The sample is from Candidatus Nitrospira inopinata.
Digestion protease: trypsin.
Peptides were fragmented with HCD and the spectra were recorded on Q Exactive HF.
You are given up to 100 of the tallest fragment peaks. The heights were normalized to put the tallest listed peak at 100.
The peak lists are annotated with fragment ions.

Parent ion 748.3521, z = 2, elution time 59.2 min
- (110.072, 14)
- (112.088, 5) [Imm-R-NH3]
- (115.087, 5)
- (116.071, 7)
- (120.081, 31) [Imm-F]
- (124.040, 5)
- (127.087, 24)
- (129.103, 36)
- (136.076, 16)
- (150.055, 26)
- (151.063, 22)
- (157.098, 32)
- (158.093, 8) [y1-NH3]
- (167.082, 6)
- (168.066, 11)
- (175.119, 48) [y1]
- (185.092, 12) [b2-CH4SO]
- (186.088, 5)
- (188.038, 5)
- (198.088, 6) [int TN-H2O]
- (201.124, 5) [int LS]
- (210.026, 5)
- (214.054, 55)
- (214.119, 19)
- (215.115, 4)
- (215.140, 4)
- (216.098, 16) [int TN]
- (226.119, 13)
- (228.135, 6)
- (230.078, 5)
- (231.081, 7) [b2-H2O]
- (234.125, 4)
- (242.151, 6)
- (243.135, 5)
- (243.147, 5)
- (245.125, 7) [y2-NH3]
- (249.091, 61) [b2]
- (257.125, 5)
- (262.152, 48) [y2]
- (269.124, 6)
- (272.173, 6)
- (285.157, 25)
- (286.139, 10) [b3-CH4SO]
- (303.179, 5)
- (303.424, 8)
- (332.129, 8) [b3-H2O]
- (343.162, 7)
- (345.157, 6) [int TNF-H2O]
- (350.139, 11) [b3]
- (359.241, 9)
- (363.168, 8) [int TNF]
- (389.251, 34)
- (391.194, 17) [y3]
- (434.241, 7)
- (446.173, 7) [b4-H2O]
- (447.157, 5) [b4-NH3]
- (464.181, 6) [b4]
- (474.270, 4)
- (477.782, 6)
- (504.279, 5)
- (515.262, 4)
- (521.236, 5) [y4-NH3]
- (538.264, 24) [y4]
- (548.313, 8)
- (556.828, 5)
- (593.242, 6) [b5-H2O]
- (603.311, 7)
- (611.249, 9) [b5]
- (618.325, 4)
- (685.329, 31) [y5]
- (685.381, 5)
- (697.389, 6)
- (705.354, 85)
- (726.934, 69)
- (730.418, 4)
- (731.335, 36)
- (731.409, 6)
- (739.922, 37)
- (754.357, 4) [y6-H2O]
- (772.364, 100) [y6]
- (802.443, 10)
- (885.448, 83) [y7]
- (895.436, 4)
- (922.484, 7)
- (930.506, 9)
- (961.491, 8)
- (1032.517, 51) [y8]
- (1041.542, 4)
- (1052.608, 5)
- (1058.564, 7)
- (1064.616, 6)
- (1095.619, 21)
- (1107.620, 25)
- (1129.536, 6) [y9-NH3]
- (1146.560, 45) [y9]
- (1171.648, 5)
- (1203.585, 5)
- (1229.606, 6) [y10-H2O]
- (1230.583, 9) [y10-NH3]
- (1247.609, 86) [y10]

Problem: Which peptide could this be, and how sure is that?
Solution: TM[Oxidation]TNFLSFFESR (very strong, 99%)

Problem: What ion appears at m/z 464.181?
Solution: m/z 464.181 represents b4, namely the first 4 residues (TMTN), charge 1+.

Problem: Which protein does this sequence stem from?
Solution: Outer membrane protein assembly factor BamA (NITINOP_3137, A0A0S4KXM9), residues 512 to 523.

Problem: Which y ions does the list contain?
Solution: y1, y2, y3, y4, y5, y6, y7, y8, y9 and y10.

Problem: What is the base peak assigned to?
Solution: m/z 772.364 is due to y6, that is, the last 6 residues (SFFESR), charge 1+.